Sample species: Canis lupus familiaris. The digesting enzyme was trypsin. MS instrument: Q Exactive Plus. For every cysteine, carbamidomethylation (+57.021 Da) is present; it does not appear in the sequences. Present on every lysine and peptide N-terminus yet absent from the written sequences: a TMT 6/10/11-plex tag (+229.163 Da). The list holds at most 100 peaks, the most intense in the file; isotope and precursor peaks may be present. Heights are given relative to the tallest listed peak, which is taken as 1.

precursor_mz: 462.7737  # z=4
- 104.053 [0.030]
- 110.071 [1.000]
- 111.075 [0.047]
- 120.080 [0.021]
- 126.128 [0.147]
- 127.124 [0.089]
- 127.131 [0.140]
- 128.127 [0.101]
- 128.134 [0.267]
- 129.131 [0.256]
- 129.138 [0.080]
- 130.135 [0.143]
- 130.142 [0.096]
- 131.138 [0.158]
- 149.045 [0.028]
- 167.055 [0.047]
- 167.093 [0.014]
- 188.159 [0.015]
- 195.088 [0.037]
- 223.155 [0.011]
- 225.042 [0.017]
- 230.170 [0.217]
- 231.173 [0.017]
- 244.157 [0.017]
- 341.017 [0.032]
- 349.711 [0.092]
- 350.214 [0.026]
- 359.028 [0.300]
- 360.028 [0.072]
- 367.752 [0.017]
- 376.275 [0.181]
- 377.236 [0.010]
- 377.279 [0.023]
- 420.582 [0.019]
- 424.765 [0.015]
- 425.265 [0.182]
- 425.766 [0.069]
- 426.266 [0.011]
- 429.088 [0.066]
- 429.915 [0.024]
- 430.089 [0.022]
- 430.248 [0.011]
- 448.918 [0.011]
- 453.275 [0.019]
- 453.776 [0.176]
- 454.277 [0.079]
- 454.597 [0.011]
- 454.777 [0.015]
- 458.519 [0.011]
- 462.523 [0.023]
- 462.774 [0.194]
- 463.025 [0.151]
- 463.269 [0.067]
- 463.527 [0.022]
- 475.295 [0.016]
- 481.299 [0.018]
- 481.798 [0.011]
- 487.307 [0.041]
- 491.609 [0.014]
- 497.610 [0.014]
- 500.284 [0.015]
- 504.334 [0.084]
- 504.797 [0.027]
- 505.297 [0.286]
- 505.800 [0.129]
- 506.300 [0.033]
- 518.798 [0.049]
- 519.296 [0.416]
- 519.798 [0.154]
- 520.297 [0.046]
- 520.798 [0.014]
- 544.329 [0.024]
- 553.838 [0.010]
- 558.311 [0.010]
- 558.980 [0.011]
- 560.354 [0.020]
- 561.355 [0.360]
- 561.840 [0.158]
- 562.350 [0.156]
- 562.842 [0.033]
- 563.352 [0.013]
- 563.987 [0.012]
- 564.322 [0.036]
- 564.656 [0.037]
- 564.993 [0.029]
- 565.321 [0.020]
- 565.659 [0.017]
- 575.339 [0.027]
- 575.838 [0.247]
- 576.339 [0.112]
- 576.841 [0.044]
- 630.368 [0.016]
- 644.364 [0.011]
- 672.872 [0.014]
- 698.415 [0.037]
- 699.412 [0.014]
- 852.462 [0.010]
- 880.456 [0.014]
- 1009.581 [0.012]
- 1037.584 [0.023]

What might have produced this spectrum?
1) FKDGMLHGQK (prob. 0.99)

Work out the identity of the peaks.
376.275 → y1 +K
504.334 → y2 +Q
561.355 → y3 +G
698.415 → y4 +H
349.711 → y4 2+
500.284 → y7 2+ +GML
377.236 → b1 +F
367.752 → b2 2+ +K
425.265 → b3 2+ +D
453.776 → b4 2+ +G
1037.584 → b5 +M
519.296 → b5 2+
575.838 → b6 2+ +L
644.364 → b7 2+ +H
429.915 → b7 3+
672.872 → b8 2+ +G
448.918 → b8 3+
491.609 → b9 3+ +Q
487.307 → y2-NH3
244.157 → y2-NH3 2+
544.329 → y3-NH3
458.519 → prec-NH3 4+
462.774 → prec 4+
167.093 → internal HG-CO
195.088 → internal HG
104.053 → immonium M
110.071 → immonium H
120.080 → immonium F
230.170 → tag ion
126.128 → reporter ion
127.124 → reporter ion
127.131 → reporter ion
128.127 → reporter ion
128.134 → reporter ion
129.131 → reporter ion
129.138 → reporter ion
130.135 → reporter ion
130.142 → reporter ion
131.138 → reporter ion
111.075 → immonium H iso1
231.173 → tag ion iso1
350.214 → y4 2+ iso1
377.279 → y1 iso1
425.766 → b3 2+ iso1
426.266 → b3 2+ iso2
430.248 → b7 3+ iso1
454.277 → b4 2+ iso1
454.777 → b4 2+ iso2
463.025 → prec 4+ iso1
519.798 → b5 2+ iso1
520.297 → b5 2+ iso2
520.798 → b5 2+ iso3
576.339 → b6 2+ iso1
576.841 → b6 2+ iso2
699.412 → y4 iso1

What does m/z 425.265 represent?
You are looking at b3 2+ at m/z 425.265, which corresponds to the first 3 residues (FKD), charge 2+.

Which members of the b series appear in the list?
b1, b2, b3, b4, b5, b6, b7, b8 and b9.